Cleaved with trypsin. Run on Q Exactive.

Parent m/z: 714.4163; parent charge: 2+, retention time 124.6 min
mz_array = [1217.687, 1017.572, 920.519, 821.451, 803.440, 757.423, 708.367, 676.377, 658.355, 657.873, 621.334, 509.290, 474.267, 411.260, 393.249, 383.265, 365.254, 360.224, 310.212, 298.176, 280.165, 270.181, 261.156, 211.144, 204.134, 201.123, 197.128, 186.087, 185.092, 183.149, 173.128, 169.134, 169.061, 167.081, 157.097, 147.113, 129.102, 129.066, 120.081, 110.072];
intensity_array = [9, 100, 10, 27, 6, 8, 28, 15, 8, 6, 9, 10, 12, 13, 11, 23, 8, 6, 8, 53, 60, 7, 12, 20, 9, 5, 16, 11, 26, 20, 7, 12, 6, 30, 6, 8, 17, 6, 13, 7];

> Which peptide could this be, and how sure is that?
#1 IPSLPVISFNVGGK	firm

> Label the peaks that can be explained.
147.113: y1
204.134: y2
261.156: y3
360.224: y4
474.267: y5
621.334: y6
708.367: y7
821.451: y8
920.519: y9
1017.572: y10
509.290: y10(2+)
1217.687: y12
657.873: y13(2+)
211.144: b2
298.176: b3
411.260: b4
129.102: y1-H2O
803.440: y8-H2O
280.165: b3-H2O
393.249: b4-H2O
183.149: a2
270.181: a3
383.265: a4
157.097: internal-VG
167.081: internal-PS-H2O
169.134: internal-PV-CO
173.128: internal-SL-CO
185.092: internal-PS
197.128: internal-PV
201.123: internal-SL
310.212: internal-LPV
658.355: internal-PVISFN
120.081: immonium F

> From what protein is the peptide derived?
Peptidase A1 domain-containing protein (napsa, A0A8C4DUY8), residues 319 to 332.

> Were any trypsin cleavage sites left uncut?
Count: 0.

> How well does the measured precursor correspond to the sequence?
The calculated m/z is 714.4165, so the error is -0.2 ppm.

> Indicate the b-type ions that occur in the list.
b2, b3 and b4.